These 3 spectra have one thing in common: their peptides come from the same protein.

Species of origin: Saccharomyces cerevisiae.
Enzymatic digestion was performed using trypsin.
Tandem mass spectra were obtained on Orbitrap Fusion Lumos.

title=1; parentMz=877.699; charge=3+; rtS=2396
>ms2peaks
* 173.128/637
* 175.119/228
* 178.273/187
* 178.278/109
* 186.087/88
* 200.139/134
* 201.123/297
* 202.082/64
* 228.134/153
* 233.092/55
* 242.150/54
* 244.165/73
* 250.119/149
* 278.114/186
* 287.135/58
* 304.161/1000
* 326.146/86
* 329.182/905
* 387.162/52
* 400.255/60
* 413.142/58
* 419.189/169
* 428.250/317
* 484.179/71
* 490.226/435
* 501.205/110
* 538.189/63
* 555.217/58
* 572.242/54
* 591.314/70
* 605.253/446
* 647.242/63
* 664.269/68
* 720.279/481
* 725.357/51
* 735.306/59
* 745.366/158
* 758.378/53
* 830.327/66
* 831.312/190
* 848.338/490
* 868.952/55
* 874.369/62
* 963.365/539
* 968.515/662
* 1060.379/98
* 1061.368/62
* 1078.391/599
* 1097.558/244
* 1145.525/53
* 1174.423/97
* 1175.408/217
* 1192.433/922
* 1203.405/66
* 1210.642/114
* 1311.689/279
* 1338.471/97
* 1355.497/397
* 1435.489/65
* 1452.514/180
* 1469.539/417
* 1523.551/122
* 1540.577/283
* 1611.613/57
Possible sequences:
1. SIQVYNSNNAANYNDDQDDADER (99%)
Peak identities: a2 = 173.13; y1 = 175.12; NA internal = 186.09; QV-CO internal = 200.14; b2 = 201.12; NS internal = 202.08; QV internal = 228.13; IQ internal = 242.15; YN-CO internal = 250.12; YN internal = 278.11; y2-NH3 = 287.14; y2 = 304.16; b3 = 329.18; SNNA internal = 387.16; a4 = 400.26; y3 = 419.19; b4 = 428.25; y4 = 490.23; b5 = 591.31; y5 = 605.25; y6 = 720.28; y7-H2O = 830.33; y7-NH3 = 831.31; y7 = 848.34; y8 = 963.37; y9-H2O = 1060.38; y9-NH3 = 1061.37; y9 = 1078.39; b11-NH3 = 1145.53; y10-H2O = 1174.42; y10-NH3 = 1175.41; y10 = 1192.43; y11-NH3 = 1338.47; y11 = 1355.50; y12-NH3 = 1452.51; y12 = 1469.54; y13-NH3 = 1523.55; y13 = 1540.58; y14 = 1611.61

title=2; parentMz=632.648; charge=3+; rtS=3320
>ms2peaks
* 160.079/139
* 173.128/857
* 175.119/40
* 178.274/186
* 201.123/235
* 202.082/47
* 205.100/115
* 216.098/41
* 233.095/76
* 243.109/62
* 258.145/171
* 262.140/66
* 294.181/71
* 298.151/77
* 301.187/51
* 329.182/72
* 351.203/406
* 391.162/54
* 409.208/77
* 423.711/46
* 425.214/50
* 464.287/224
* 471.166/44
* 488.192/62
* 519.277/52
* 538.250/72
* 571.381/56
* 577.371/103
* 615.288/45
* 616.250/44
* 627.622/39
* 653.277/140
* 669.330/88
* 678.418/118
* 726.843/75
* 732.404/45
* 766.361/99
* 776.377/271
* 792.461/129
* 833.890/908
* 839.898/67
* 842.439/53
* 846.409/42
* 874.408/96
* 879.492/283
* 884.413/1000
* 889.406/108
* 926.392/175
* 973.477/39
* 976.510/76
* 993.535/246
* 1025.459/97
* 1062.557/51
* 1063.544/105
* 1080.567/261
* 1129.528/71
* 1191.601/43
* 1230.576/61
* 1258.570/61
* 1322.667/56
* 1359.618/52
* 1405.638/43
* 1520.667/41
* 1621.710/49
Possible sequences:
1. SLGAGGMNQSNSNTLIGFK (99%)
Peak identities: a2 = 173.13; b2 = 201.12; SN internal = 202.08; QS internal = 216.10; NQ internal = 243.11; b3 = 258.15; y2 = 294.18; a4 = 301.19; b4 = 329.18; y3 = 351.20; b6-H2O = 425.21; y4 = 464.29; y5 = 577.37; y6 = 678.42; y7 = 792.46; y17-NH3++ = 839.90; y8 = 879.49; y9-NH3 = 976.51; y9 = 993.54; y10-H2O = 1062.56; y10-NH3 = 1063.54; y10 = 1080.57; y11-NH3 = 1191.60; y12 = 1322.67

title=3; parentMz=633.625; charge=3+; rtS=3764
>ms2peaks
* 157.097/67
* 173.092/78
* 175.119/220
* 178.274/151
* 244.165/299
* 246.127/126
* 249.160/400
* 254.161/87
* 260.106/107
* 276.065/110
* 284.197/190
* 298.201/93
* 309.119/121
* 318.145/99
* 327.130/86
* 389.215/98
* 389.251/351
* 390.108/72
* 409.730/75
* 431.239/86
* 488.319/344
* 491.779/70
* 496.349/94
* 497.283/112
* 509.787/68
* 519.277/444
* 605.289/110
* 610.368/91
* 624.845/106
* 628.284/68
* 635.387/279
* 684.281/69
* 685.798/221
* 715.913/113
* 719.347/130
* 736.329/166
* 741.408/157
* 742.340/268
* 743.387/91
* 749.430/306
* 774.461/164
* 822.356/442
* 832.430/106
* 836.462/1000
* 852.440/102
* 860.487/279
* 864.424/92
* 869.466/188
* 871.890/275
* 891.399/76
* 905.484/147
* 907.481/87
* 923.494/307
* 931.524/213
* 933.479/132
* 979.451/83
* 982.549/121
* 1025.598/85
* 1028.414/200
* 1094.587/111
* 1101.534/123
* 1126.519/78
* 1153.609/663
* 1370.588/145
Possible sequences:
1. GVVC[Carbamidomethyl]IDEFDKMTDVDR (99%)
Peak identities: b2 = 157.10; y1 = 175.12; y3 = 389.22; y5 = 605.29; y10++ = 628.28; y11++ = 685.80; y6 = 736.33; y12++ = 742.34; y13++ = 822.36; y7 = 864.42; y14++ = 871.89; y8 = 979.45; y9 = 1126.52; y11 = 1370.59

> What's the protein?
DNA replication licensing factor MCM3 (MCM3, P24279).

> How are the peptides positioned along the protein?
SIQVYNSNNAANYNDDQDDADER (44-66), SLGAGGMNQSNSNTLIGFK (300-318), GVVCIDEFDKMTDVDR (468-483).

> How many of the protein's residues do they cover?
58 out of 971 residues (6%).